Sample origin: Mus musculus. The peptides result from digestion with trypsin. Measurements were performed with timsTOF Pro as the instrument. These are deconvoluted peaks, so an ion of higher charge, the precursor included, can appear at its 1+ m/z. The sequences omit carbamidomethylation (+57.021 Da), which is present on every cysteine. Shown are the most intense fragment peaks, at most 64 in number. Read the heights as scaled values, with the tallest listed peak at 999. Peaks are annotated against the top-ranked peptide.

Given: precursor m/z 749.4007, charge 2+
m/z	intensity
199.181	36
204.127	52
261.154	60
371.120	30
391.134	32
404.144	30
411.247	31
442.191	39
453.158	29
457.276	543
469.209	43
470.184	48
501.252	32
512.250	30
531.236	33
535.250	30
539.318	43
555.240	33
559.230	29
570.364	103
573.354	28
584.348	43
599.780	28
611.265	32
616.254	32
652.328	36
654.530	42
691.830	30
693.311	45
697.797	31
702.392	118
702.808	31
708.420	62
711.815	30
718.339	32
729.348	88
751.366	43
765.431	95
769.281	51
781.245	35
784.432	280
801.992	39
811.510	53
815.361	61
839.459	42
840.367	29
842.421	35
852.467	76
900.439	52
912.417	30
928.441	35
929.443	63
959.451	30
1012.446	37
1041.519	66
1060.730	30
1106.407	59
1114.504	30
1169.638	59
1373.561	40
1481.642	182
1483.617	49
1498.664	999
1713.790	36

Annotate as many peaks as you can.
y2 +NK = 261.154, y4 +PV = 457.276, y5 +I = 570.364, y7 +QI = 811.510, y10 +ETQ = 1169.638, b5 = 559.230, b7 +QQ = 815.361, b8 +I = 928.441, b9 +I = 1041.519, a8 = 900.439

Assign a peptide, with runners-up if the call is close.
AQEETQQIIPVNK (high)

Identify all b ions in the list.
b5, b7, b8 and b9.